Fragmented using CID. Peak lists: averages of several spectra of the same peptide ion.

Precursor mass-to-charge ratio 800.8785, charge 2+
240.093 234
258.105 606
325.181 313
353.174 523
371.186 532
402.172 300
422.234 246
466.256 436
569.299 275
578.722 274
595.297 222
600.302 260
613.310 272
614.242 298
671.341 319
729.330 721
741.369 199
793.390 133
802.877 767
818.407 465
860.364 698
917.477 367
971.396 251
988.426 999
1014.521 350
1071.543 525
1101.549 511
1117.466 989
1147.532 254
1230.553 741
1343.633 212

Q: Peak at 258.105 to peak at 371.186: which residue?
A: Difference 113.081, in line with leucine or isoleucine (L/I) (residue mass 113.084).

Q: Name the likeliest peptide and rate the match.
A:
1. EQILEQMC[Carbamidomethyl]FFAGK, probability 0.99

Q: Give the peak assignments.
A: 240.093 -> b2-H2O, 258.105 -> b2, 353.174 -> b3-H2O, 371.186 -> b3, 422.234 -> y4, 466.256 -> b4-H2O, 569.299 -> y5, 595.297 -> b5-H2O, 613.310 -> b5, 729.330 -> y6, 741.369 -> b6, 860.364 -> y7, 971.396 -> y8-NH3, 988.426 -> y8, 1117.466 -> y9, 1230.553 -> y10, 1343.633 -> y11